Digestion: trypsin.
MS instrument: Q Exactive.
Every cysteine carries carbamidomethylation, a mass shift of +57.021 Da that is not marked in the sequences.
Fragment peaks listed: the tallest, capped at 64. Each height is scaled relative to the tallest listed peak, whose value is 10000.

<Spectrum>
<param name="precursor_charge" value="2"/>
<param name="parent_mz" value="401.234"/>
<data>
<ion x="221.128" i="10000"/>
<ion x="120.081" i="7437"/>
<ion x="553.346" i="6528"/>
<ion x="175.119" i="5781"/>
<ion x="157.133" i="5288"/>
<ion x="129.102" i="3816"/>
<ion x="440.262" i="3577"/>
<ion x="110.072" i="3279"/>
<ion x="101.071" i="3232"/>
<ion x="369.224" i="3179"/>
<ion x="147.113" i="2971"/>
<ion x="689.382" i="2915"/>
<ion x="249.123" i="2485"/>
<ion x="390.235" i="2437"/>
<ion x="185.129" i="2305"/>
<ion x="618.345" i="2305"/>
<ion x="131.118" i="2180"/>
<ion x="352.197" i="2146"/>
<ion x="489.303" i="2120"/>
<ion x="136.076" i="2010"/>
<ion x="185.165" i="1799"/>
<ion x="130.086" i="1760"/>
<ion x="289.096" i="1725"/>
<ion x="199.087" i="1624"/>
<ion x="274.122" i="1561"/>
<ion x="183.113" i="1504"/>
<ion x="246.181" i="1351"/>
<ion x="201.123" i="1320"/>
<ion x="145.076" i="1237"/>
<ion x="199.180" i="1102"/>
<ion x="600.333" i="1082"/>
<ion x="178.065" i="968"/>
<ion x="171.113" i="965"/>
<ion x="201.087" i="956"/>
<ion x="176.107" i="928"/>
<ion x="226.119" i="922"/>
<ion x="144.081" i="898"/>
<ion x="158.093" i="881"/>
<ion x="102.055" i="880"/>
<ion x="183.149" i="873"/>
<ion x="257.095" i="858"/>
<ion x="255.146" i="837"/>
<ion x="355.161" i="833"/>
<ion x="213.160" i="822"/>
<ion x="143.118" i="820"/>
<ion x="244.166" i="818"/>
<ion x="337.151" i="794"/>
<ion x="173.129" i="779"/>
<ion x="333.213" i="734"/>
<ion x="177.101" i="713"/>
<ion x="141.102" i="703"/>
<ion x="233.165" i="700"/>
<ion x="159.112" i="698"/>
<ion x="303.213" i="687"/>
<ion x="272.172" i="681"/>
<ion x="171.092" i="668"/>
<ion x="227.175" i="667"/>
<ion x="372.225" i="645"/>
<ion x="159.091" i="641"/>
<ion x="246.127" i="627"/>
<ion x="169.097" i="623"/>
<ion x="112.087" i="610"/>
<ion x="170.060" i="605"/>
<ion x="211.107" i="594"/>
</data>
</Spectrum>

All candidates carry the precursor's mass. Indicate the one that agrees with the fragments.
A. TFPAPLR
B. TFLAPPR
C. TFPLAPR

B, which is TFLAPPR.

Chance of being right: 0.99
Peak assignments: 112.087 is imm R-NH3; 120.081 is imm F; 158.093 is y1-NH3; 175.119 is y1; 221.128 is a2; 249.123 is b2; 255.146 is y2-NH3; 272.172 is y2; 352.197 is y3-NH3; 369.224 is y3; 440.262 is y4; 553.346 is y5